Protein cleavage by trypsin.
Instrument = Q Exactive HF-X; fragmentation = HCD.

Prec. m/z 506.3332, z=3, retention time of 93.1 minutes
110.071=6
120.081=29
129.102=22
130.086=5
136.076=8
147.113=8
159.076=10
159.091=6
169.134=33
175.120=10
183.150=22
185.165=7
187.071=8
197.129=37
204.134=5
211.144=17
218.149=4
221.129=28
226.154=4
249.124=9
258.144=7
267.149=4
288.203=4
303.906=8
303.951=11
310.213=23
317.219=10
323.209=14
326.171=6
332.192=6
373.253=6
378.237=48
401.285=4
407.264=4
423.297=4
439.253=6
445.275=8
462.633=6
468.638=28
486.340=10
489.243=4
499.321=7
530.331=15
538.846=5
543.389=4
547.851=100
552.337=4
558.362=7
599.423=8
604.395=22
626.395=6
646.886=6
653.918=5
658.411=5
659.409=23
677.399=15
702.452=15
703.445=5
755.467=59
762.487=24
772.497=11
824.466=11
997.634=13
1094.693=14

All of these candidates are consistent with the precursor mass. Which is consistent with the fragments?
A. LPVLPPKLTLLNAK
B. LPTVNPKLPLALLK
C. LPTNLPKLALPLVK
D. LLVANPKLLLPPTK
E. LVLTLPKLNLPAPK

Answer: A (LPVLPPKLTLLNAK). Count of matched b and y ions: 17 for A, 4 for B, 4 for C, 2 for D and 2 for E.

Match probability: 99%
Fragment annotation: 129.102 y1-H2O | 130.086 y1-NH3 | 147.113 y1 | 169.134 PV-CO internal | 183.150 a2 | 197.129 PV internal | 211.144 b2 | 218.149 y2 | 226.154 PK internal | 310.213 b3 | 323.209 PPK internal | 332.192 y3 | 373.253 b7++ | 378.237 y7-NH3++ | 407.264 PVLP internal | 423.297 b4 | 445.275 y4 | 468.638 y13+++ | 499.321 y9++ | 538.846 y10-H2O++ | 547.851 y10++ | 558.362 y5 | 604.395 y11++ | 659.409 y6 | 702.452 y13++ | 755.467 y7-NH3 | 772.497 y7 | 997.634 y9 | 1094.693 y10
Probably co-isolated: SGLPDLILGK (2+, m/z 506.81): 204.134 y2 | 258.144 b3 | 317.219 y3 | 543.389 y5 | 658.411 y6